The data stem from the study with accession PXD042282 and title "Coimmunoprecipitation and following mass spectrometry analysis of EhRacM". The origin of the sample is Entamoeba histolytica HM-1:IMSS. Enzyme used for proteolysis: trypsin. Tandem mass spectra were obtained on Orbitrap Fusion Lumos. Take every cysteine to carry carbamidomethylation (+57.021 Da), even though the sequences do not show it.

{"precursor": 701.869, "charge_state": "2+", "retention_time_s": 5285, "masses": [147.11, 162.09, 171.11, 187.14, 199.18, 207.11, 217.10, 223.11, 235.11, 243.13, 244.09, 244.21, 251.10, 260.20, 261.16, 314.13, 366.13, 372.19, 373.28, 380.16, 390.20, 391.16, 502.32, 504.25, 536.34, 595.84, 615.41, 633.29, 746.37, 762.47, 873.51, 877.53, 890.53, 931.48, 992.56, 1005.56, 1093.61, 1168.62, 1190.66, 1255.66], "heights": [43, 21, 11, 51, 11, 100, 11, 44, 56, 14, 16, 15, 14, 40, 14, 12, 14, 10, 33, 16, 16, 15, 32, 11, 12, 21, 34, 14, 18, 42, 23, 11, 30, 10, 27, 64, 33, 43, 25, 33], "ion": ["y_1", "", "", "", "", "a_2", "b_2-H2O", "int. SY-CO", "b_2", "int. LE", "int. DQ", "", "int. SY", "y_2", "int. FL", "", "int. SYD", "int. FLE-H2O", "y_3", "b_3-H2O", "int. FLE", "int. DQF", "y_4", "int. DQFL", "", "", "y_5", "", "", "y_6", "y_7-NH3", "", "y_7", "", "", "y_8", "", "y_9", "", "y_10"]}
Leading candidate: FSYDQFLELLK [0.99]
Modifications: none
Elemental formula: C68H99N13O19
Monoisotopic mass: 1401.7180 Da
Backbone bonds with an ion: 10 of 10
Protein match: Uncharacterized protein (EHI_035720, C4LY01)
Residues: 516-526
Observed mass: 1401.723 Da